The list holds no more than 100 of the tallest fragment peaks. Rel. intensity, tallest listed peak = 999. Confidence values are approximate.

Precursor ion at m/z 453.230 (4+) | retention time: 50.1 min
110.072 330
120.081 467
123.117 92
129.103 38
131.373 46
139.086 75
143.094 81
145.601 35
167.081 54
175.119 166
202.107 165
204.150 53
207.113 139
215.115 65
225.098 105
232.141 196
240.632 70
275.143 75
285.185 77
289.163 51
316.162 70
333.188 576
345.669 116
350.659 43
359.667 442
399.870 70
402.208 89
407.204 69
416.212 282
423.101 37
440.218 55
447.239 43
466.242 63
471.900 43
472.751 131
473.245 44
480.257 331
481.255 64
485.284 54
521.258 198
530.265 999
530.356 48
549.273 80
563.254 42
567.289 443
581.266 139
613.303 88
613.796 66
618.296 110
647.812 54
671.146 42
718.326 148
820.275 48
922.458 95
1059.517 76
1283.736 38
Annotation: 110.072 = Imm-H, 120.081 = Imm-F, 175.119 = y(1), 215.115 = y(2)-NH3, 225.098 = b(2), 232.141 = y(2), 240.632 = y(4) 2+, 275.143 = y(5)-H2O 2+, 316.162 = y(3)-NH3, 333.188 = y(3), 350.659 = b(6)-H2O 2+, 359.667 = b(6) 2+, 407.204 = b(7)-H2O 2+, 416.212 = b(7) 2+, 466.242 = b(4), 472.751 = b(8) 2+, 480.257 = y(4), 521.258 = b(9)-H2O 2+, 530.265 = b(9) 2+, 549.273 = y(5)-H2O, 563.254 = b(5)-H2O, 567.289 = y(5), 581.266 = b(5), 613.303 = b(11)-H2O 2+, 613.796 = b(11)-NH3 2+, 718.326 = b(6), 1059.517 = b(9)
Likeliest peptide: HSQLDHLLDPSSFTGR [0.99]
Elemental formula: C78H120N24O26 | Cleavages seen: 12 of 15 | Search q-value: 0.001 | Protein: Adenylosuccinate lyase (ADSL, P30566) | Organism: Homo sapiens | Peptide ends: one end was not made by the enzyme

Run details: Sample origin: Homo sapiens. Cleaved with trypsin. The mass spectrometer used was Q Exactive, with HCD as the fragmentation method.